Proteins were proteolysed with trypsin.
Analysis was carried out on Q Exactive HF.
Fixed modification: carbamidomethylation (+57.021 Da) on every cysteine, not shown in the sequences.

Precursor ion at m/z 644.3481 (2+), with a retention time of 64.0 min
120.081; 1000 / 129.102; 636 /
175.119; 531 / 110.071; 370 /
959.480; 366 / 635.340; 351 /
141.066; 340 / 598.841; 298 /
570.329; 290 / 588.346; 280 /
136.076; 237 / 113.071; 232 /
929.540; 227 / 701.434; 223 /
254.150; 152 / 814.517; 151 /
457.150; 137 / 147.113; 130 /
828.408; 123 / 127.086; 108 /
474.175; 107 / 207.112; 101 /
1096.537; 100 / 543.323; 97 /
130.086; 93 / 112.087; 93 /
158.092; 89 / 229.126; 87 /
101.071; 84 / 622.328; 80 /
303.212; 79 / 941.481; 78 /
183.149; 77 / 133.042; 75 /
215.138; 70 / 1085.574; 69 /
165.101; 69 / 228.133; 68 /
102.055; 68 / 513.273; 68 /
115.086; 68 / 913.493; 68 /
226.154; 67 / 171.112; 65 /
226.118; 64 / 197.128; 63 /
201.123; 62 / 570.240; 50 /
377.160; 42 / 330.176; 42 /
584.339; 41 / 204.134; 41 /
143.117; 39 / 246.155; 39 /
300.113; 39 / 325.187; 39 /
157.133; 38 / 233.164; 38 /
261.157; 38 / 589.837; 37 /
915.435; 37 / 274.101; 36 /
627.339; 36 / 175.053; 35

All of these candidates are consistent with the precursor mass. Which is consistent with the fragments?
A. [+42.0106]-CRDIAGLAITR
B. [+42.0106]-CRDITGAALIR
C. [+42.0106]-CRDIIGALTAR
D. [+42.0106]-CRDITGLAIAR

C, i.e. [+42.0106]-CRDIIGALTAR.

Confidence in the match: fairly confident
Labelled peaks:
- 175.119: y1
- 635.340: p-H2O²⁺
- 570.329: y6-H2O
- 588.346: y6
- 929.540: y9
- 701.434: y7
- 814.517: y8
- 457.150: b3-NH3
- 828.408: b7
- 474.175: b3
- 1096.537: b10-NH3
- 543.323: y10²⁺
- 112.087: immonium R-NH3
- 158.092: y1-NH3
- 229.126: y2-NH3
- 941.481: b8
- 133.042: immonium C(cam)
- 913.493: a8
- 570.240: b4-NH3
- 330.176: y3-NH3
- 246.155: y2
- 175.053: a1